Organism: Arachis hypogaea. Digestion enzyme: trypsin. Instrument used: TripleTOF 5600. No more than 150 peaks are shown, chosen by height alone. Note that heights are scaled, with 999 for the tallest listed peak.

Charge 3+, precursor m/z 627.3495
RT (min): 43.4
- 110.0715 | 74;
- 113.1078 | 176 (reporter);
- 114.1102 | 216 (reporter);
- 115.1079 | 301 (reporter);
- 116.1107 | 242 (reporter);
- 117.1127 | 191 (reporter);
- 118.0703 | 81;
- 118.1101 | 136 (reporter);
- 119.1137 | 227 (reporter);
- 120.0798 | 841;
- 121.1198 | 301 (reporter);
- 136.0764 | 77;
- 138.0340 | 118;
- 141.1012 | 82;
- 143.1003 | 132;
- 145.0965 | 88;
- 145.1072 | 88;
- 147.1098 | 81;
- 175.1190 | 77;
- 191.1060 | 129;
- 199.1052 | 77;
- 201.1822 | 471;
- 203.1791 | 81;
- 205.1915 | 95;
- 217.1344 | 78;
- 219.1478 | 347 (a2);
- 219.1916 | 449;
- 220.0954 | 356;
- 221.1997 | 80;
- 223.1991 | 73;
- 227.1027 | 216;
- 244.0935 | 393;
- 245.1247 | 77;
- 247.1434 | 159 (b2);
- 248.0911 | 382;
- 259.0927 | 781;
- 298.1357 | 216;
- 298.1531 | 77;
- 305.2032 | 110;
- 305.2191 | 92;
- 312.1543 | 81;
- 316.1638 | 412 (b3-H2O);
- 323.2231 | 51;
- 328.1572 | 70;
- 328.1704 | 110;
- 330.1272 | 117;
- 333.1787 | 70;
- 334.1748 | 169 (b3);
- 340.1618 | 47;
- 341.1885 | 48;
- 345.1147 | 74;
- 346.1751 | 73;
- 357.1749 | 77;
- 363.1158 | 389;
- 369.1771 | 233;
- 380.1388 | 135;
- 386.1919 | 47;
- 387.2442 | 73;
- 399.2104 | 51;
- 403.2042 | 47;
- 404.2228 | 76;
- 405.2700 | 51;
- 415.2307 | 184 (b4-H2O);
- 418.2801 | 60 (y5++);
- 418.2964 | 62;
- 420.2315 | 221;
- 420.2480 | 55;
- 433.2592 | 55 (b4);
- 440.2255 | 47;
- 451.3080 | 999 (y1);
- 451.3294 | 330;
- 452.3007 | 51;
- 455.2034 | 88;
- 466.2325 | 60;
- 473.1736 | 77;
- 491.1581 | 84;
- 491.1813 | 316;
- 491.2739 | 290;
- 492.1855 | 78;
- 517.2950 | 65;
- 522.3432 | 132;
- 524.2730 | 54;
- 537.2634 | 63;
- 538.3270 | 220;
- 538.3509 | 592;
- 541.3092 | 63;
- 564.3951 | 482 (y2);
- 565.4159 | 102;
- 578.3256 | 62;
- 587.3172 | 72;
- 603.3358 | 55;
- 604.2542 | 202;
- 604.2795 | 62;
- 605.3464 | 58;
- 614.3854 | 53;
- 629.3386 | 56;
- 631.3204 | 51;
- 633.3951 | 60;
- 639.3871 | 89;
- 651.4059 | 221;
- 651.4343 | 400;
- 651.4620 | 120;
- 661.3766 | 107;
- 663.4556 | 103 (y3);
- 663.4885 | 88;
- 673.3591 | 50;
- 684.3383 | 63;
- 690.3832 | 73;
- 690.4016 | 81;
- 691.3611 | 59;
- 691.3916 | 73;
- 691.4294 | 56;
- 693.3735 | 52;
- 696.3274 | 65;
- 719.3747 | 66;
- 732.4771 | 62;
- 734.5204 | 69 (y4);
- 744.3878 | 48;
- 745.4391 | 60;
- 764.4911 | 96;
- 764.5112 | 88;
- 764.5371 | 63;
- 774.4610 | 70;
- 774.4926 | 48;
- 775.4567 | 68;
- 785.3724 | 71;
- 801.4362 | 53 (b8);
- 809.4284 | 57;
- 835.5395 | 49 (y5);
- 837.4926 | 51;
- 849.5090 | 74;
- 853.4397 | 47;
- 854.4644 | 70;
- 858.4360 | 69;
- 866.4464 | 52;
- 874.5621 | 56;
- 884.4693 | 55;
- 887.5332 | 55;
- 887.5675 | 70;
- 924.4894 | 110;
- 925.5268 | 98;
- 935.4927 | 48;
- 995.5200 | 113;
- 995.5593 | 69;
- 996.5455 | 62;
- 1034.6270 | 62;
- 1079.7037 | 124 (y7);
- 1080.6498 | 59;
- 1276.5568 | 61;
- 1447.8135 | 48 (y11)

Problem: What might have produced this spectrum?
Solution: VFSVPEAAPFTAVLK(itraq8), confident

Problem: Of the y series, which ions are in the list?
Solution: y1, y2, y3, y4, y5, y7 and y11.

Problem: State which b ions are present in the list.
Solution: b2, b3, b4 and b8.

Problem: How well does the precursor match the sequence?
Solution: The expected m/z is 627.3660, making the error -26.3 ppm.

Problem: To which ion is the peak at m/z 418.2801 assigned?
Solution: Ion: y5++. m/z: 418.2801. Corresponds to the last 5 residues (TAVLK), charge 2+.